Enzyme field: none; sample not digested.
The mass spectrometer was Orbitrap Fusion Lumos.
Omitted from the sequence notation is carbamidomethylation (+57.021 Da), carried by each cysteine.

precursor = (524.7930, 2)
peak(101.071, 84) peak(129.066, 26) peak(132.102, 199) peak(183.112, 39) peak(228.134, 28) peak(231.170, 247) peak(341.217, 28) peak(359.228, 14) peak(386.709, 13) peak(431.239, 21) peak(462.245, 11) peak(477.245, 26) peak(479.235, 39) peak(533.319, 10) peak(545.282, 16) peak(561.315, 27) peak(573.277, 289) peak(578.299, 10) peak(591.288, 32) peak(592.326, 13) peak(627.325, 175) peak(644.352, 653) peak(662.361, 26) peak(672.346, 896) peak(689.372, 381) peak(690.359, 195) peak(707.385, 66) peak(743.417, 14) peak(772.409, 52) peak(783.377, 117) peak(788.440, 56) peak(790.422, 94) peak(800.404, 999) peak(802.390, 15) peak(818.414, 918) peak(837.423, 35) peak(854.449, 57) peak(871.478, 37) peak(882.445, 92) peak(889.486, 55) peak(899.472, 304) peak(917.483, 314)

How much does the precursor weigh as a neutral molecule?
The value is 1047.571 Da, the product of (m/z − 1.00728) and 2.

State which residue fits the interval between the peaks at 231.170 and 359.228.
The difference is 128.058, which corresponds to glutamine (Q), residue mass 128.059.

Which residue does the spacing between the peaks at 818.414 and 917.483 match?
The spacing of 99.069 matches valine (V), whose residue mass is 99.068.

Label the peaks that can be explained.
y_1+: 132.102
y_2+: 231.170
y_3+: 359.228
b_4+: 477.245
b_5+: 591.288
b_6+: 690.359
b_7+: 818.414
b_8+: 917.483
y_3-H2O+: 341.217
b_5-H2O+: 573.277
b_6-H2O+: 672.346
b_7-H2O+: 800.404
b_8-H2O+: 899.472
a_6+: 662.361
a_7+: 790.422
a_8+: 889.486
int. VQ: 228.134
int. PLHN: 462.245
int. HNVQ: 479.235
int. PLHNV: 561.315
int. PLHNVQ: 689.372
Imm-Q: 101.071

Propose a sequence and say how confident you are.
EPLHNVQVL 0.99

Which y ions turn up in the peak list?
y1, y2 and y3.

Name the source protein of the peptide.
Mitotic checkpoint serine/threonine-protein kinase BUB1 (BUB1, O43683), residues 160 to 168.

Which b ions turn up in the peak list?
b4, b5, b6, b7 and b8.

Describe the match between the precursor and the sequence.
The theoretical m/z is 524.7929, which gives an error of +0.1 ppm.